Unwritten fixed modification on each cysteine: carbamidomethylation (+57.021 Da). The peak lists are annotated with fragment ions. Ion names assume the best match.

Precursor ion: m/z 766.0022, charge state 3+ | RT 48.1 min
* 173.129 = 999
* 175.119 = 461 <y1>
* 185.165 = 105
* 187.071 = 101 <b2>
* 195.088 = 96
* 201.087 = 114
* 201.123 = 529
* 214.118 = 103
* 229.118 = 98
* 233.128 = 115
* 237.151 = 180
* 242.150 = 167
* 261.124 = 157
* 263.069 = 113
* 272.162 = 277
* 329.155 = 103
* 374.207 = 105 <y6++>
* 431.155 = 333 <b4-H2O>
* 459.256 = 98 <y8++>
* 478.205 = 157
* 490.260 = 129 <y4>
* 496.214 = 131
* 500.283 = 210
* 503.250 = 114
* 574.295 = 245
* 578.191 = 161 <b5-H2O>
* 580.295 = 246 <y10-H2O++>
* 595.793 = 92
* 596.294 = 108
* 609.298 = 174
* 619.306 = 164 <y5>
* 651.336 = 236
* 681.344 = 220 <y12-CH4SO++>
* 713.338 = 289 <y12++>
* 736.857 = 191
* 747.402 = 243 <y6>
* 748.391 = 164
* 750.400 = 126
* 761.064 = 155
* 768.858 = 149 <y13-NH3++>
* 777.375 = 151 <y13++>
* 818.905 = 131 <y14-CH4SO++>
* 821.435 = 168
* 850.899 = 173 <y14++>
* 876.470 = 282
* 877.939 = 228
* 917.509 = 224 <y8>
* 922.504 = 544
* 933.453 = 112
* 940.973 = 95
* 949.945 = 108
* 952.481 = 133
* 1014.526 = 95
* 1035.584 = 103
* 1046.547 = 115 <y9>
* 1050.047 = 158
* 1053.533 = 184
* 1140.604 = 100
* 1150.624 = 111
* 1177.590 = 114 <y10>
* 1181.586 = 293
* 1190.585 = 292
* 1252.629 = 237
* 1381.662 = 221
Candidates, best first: {"EGFDM[Oxidation]FQTM[Oxidation]MEGIKEESVR": "95%"}
PTMs: oxidation on M5 and oxidation on M9
Elemental formula: C96H150N24O35S3
Precursor mass error: -0.4 ppm
Share of listed intensity explained: 29%
Probable co-eluting peptide: TVAAAEPYLEAGATMAVAGPNHR, 3+, precursor 766.38. Ions: b2 201.123, b3 272.162, y6 651.336, y7 750.400, y8 821.435, y9 952.481, y10 1053.533, y12 1181.586, y13 1252.629, y14 1381.662

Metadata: The biological source of the sample is Frankia alni ACN14a. Sample details: strain: ACN14a. Enzyme used for proteolysis: trypsin. Source instrument: Q Exactive.